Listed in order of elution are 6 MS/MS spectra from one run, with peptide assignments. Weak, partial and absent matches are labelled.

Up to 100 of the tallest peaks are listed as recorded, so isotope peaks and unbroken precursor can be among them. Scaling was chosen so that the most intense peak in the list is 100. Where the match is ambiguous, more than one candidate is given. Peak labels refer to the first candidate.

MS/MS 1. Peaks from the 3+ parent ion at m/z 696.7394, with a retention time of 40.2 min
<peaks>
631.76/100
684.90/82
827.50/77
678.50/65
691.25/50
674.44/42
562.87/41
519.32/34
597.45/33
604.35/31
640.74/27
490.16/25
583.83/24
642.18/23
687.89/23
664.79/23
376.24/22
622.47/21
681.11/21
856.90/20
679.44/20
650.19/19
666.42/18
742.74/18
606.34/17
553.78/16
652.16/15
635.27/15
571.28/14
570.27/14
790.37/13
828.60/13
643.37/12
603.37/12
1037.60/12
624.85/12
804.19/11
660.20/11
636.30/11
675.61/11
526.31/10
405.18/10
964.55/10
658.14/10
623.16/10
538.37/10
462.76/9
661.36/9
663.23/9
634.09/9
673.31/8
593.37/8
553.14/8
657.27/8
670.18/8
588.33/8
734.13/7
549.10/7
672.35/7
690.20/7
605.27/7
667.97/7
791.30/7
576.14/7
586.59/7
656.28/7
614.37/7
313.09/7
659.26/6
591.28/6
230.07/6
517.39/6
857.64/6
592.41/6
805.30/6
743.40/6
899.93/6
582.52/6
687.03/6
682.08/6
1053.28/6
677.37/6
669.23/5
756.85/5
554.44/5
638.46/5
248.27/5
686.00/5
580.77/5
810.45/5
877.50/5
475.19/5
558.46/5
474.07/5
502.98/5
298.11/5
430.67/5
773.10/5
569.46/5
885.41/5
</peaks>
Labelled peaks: 376.24 y1 +K(+229.16) | 490.16 y2 +N | 604.35 y3 +N | 790.37 y5 +VS | 877.50 y6 +S | 964.55 y7 +S | 526.31 y8 2+ +S | 631.76 y10 2+ +PL | 570.27 b3 +(+229.16)-QLV | 827.50 b5 +SK(+42.01) | 462.76 b6 2+ +P | 1037.60 b7 +L | 519.32 b7 2+ | 562.87 b8 2+ +S | 606.34 b9 2+ +S | 650.19 b10 2+ +S | 856.90 b14 2+ | 673.31 y4-H2O | 622.47 y10-H2O 2+ | 810.45 b5-NH3 | 553.78 b8-H2O 2+ | 597.45 b9-H2O 2+ | 605.27 y3 isotope | 791.30 y5 isotope | 828.60 b5 isotope
Proposed peptide: (+229.16)-QLVSK(+42.01)PLSSSVSNNK(+229.16)
Reliability: 0.99
Alternative assignments: nothing close

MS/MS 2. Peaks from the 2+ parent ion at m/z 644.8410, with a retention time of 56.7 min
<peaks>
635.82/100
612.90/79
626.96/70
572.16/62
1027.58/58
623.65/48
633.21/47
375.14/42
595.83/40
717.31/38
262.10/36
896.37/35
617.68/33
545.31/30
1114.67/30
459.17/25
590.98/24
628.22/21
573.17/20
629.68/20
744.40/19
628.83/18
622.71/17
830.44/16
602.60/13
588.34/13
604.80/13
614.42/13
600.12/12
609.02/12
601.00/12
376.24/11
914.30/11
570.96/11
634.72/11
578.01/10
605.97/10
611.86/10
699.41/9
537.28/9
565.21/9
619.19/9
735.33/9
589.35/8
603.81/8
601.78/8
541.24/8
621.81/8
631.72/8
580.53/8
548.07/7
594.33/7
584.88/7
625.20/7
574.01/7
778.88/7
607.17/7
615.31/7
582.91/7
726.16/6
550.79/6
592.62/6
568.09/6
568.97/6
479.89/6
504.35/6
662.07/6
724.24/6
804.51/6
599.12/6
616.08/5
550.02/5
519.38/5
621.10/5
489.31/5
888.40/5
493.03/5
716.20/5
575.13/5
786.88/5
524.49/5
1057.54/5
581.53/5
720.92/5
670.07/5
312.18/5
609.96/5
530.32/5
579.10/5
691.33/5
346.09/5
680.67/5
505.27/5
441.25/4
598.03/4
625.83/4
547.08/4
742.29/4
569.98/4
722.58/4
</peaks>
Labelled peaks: 262.10 y2 +SR | 375.14 y3 +L | 545.31 y4 +K(+42.01) | 717.31 y6 +AT | 830.44 y7 +L | 588.34 y10 2+ +TDE | 459.17 b4 | 572.16 b5 +L | 744.40 b7 +AT | 914.30 b8 +K(+42.01) | 1027.58 b9 +L | 1114.67 b10 +S | 699.41 y6-H2O | 1057.54 y9-NH3 | 312.18 b3-H2O | 441.25 b4-H2O | 625.20 b6-H2O | 896.37 b8-H2O | 635.82 precursor-H2O 2+ | 376.24 y3 isotope | 573.17 b5 isotope
Proposed peptide: (+42.01)-ATDELATK(+42.01)LSR
Reliability: 0.99
Alternative assignments: nothing close

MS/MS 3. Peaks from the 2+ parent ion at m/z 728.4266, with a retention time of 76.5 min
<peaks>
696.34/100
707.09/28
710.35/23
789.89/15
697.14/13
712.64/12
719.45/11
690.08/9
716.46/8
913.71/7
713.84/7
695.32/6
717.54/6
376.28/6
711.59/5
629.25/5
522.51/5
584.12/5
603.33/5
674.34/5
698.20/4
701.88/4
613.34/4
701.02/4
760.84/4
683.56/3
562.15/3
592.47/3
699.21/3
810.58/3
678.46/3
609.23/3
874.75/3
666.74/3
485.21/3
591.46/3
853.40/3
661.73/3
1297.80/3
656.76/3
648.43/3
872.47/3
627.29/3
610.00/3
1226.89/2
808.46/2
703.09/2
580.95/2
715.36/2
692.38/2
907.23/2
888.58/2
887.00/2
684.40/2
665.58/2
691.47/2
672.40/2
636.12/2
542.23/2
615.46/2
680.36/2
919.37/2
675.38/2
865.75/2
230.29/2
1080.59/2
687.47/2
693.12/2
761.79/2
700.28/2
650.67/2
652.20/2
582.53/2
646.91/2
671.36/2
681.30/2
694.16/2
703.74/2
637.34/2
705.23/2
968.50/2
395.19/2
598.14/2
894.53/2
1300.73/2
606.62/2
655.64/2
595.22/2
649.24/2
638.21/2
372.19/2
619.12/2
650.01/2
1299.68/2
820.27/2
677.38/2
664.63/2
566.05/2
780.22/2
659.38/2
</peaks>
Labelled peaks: 376.28 y1 +K(+229.16) | 872.47 y4 +M(+15.99)YW | 485.21 b3 +(+229.16)-AAL | 1080.59 b7 | 719.45 precursor-H2O 2+
Proposed peptide: (+229.16)-AALVM(+15.99)YWK(+229.16)
Reliability: 0.90
Alternative assignments: nothing close

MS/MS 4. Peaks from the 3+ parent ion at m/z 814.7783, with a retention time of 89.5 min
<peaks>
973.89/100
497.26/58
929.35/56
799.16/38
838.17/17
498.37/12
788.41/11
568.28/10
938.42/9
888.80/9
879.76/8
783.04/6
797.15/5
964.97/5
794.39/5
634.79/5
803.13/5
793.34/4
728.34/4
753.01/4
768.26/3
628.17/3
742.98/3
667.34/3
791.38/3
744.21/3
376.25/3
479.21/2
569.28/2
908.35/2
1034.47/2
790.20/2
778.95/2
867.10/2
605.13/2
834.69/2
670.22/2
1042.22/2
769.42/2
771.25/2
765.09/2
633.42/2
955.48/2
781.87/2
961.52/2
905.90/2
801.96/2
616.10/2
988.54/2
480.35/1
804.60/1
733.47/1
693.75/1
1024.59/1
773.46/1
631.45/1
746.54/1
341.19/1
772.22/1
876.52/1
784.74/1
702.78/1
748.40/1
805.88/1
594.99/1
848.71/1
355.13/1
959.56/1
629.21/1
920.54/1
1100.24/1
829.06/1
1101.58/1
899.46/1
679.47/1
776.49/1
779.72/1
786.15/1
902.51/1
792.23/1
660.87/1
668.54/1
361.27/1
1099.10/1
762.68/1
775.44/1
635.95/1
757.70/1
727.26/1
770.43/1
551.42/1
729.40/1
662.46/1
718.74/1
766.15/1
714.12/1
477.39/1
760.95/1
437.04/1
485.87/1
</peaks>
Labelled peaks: 497.26 y5 | 568.28 y6 +A | 667.34 y7 +V | 768.26 y8 +T | 728.34 b5 | 753.01 b13 2+ | 788.41 b14 2+ +A | 838.17 b15 2+ +V | 888.80 b16 2+ +T | 973.89 b18 2+ +VA | 479.21 y5-H2O | 879.76 b16-H2O 2+ or b16-NH3 2+ | 929.35 b17-H2O 2+ or b17-NH3 2+ | 938.42 y10 or b17 2+ | 498.37 y5 isotope | 569.28 y6 isotope | 729.40 b5 isotope | 769.42 y8 isotope
Proposed peptide: (+229.16)-EAAGK(+42.01)SSGPTSLFAVTVAPPGAR
Reliability: 0.99
Alternative assignments: nothing close

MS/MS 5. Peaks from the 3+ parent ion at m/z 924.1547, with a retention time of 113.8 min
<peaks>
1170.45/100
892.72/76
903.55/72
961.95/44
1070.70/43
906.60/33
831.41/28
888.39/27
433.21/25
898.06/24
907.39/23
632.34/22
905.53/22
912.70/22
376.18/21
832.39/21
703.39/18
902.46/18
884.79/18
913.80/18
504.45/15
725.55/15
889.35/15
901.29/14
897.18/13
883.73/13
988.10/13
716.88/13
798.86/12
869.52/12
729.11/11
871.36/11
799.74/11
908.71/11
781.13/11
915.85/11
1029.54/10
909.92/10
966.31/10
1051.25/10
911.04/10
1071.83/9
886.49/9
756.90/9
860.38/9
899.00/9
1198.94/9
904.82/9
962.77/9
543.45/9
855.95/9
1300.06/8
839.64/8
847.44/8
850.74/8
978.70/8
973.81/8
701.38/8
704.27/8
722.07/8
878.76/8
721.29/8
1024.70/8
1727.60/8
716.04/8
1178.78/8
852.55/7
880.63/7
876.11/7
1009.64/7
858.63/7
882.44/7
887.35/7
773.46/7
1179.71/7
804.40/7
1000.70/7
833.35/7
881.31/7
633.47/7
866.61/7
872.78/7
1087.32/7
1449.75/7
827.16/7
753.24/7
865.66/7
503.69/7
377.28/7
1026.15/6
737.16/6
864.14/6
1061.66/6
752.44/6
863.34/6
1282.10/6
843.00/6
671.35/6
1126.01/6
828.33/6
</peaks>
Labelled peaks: 376.18 y1 +K(+229.16) | 433.21 y2 +G | 632.34 y4 +QA | 703.39 y5 +A | 831.41 y6 +Q | 781.13 y18 3+ | 701.38 b5 | 1449.75 b10 | 725.55 b10 2+ | 798.86 b11 2+ +F | 863.34 b12 2+ +E | 961.95 b14-H2O 2+ or b14-NH3 2+ | 377.28 y1 isotope | 633.47 y4 isotope | 704.27 y5 isotope
Proposed peptide: (+229.16)-AEAEAWYQTK(+42.01)FETLQAQAGK(+229.16)
Reliability: 0.99
Alternative assignments: nothing close

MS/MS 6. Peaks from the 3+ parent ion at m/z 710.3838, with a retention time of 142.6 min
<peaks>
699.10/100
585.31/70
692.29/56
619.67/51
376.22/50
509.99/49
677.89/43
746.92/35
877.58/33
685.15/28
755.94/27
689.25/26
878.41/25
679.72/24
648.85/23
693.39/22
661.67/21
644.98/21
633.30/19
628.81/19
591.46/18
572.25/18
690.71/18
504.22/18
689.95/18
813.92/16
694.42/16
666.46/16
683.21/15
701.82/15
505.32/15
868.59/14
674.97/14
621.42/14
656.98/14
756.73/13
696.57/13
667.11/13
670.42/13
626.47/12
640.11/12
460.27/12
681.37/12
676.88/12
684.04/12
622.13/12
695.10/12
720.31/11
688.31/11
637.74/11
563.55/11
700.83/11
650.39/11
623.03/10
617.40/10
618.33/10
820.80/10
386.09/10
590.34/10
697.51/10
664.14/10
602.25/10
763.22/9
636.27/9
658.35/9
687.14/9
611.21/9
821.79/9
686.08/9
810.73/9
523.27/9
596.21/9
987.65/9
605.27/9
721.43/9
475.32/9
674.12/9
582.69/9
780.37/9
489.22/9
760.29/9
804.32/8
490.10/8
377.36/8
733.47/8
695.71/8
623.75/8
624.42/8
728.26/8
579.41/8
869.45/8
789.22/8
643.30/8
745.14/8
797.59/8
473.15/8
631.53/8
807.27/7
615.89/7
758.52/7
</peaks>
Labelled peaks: 376.22 y1 +K(+229.16) | 720.31 y4 +TNE | 728.26 y10 2+ | 460.27 b7 2+ | 509.99 b8 2+ +V | 591.46 b9 2+ +Y | 648.85 b10 2+ +D | 755.94 b12 2+ +IT | 877.58 b14 2+ +NE | 746.92 b12-H2O 2+ | 377.36 y1 isotope
Proposed peptide: (+229.16)-GAM(+15.99)GIMLVYDITNEK(+229.16)
Reliability: 0.45
Alternative assignments: (+229.16)-GAMGIM(+15.99)LVYDITNEK(+229.16) [0.40]

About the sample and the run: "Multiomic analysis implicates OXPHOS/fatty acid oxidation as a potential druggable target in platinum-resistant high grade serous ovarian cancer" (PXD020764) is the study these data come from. The sample analysed here came from Homo sapiens. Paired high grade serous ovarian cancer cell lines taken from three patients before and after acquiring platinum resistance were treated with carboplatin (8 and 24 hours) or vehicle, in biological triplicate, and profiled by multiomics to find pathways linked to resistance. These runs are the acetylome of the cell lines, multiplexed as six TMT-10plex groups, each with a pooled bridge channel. Sample details: material: cells; health: high grade serous ovarian cancer; extract: acetyl-lysine peptide enrichment (acetylome); multiplexed conditions: cell line pairs (platinum-sensitive and resistant), carboplatin 8 h, 24 h or vehicle, plus bridge channel. Protease: trypsin. Fragmentation by CID; spectra measured on Orbitrap Fusion. MS2 resolution: low (0.5 m/z tolerance).